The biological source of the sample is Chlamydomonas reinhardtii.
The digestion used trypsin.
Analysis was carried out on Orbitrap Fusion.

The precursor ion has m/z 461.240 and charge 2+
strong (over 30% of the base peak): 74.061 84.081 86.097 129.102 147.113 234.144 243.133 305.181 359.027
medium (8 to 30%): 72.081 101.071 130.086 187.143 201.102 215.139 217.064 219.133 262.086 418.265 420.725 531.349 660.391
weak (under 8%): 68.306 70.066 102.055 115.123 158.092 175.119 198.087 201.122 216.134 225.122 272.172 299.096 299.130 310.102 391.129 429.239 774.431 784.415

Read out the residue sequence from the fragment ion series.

For the precursor at m/z 461.240 in charge state 2+, the neutral mass is 920.465 Da.

y series, read from the C-terminus, starting from water plus a proton (19.018):
y1 147.113: +128.095 = K
y2 234.144: +87.031 = S
y3 305.181: +71.037 = A
y4 418.265: +113.084 = L/I
y5 531.349: +113.084 = L/I
y6 660.391: +129.042 = E
y7 774.431: +114.040 = N
Going from the last y ion to the whole peptide (MH+): 147.04 = M(+15.99)

b series, reading in from the N-terminus, initial value a proton (1.007):
b2 262.086: +261.079 = a gap that may be M(+15.99) + N (this step gives no order)
b3 391.129: +129.043 = E

matched_peptide = M(ox)NELLASK; calculated_mass = 920.464 Da. The ladders do not distinguish L from I.

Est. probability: 99%
Assigned peaks:
  84.081 immonium K-NH3
  86.097 immonium L/I
  102.055 immonium E
  129.102 y(1)-H2O
  130.086 y(1)-NH3
  147.113 y(1)
  198.087 b(2)-CH4SO
  201.122 y(4)-NH3++
  215.139 EL-CO internal
  216.134 y(2)-H2O
  225.122 EL-H2O internal
  234.144 y(2)
  243.133 EL internal
  262.086 b(2)
  305.181 y(3)
  391.129 b(3)
  418.265 y(4)
  429.239 parent-CH4SO++
  531.349 y(5)
  660.391 y(6)
  774.431 y(7)